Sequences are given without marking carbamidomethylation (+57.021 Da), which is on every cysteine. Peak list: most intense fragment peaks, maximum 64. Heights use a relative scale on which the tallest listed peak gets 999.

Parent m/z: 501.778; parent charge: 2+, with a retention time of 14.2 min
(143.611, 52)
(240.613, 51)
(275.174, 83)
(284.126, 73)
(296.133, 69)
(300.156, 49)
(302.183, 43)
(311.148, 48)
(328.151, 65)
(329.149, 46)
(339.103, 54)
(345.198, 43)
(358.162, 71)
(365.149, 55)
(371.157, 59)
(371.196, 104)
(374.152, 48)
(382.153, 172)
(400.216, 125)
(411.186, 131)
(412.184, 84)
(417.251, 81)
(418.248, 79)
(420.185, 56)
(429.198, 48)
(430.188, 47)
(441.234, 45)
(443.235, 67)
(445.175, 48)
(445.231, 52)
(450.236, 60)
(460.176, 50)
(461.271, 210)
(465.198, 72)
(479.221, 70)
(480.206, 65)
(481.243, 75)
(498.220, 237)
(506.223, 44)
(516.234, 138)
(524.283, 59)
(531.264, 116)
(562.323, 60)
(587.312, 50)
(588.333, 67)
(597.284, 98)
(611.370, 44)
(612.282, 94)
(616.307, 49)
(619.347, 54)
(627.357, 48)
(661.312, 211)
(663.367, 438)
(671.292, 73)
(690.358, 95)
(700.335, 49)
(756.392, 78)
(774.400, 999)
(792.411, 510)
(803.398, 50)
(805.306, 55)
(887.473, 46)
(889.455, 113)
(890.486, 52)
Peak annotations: y2 275.174, y4 461.271, y5 562.323, y6 663.367, y7 792.411, y8 889.455, y8++ 445.231, b4 441.234, y7-H2O 774.400, int. PET 328.151, int. PETT 429.198, int. PETTS 516.234
Interpretation: LPETTSVQK
Est. probability: 0.99
Other candidates: nothing close
Modified residues: none | Formula: C43H75N11O16 | Calculated mass: 1001.5393 Da | Intensity explained: 42% | Cleavages seen: 6 of 8 | Observed mass: 1001.541 Da

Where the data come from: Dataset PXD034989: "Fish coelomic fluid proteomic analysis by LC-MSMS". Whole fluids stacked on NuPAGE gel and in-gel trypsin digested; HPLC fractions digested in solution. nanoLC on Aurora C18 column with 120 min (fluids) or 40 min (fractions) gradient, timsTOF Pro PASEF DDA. The enzyme used for digestion was trypsin. The data come from timsTOF Pro.